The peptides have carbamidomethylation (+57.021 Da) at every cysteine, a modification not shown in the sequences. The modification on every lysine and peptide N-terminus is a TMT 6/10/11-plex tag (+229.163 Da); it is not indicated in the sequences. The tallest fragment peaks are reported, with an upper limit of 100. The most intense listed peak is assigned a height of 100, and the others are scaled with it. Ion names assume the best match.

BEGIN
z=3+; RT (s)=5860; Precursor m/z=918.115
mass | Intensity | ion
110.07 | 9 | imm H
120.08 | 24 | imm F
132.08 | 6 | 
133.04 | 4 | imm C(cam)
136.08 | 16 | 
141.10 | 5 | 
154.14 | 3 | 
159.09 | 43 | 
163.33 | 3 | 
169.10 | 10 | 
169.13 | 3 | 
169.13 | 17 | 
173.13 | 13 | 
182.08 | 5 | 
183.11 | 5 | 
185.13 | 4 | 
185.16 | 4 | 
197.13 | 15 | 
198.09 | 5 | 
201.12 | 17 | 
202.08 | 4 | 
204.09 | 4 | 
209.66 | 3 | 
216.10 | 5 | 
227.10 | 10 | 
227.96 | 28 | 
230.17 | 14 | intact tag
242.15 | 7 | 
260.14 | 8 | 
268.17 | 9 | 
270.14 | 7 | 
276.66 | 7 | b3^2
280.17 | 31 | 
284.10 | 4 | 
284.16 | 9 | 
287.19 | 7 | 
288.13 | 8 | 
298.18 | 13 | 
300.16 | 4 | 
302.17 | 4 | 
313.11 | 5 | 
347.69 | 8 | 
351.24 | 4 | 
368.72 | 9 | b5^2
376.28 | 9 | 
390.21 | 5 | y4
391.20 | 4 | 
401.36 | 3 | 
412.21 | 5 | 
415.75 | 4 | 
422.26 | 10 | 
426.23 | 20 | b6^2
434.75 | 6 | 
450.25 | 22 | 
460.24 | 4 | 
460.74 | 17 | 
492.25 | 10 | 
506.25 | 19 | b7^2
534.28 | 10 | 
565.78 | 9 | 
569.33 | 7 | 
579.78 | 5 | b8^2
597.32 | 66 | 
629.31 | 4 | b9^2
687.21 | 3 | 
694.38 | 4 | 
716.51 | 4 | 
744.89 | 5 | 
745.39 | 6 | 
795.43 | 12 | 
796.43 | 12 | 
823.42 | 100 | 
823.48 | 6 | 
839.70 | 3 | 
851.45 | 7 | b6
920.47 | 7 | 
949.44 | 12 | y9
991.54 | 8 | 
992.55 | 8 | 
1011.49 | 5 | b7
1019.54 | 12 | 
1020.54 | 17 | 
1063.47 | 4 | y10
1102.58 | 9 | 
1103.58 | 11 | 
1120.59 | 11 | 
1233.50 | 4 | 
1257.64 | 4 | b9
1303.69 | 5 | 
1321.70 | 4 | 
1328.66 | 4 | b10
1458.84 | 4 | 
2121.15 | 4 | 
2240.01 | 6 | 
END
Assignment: AHNLADCFVAIFTNPAEFDASGR
How sure: very likely, 90%
PTMs: only the fixed ones
Calculated monoisotopic mass: 2751.3278 Da
Bond coverage: 10 of 22
Neutral mass: 2751.323 Da

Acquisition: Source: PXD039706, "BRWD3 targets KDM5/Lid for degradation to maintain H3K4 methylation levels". Organism: Drosophila melanogaster. Experimental condition: material: embryos; time: 18-24 h after egg laying; extract: anti-HA immunoprecipitation; mixed conditions: BRWD3-HA IP and Oregon-R control IP, 3 replicates each. Digest: trypsin. Acquired on Orbitrap Fusion with HCD.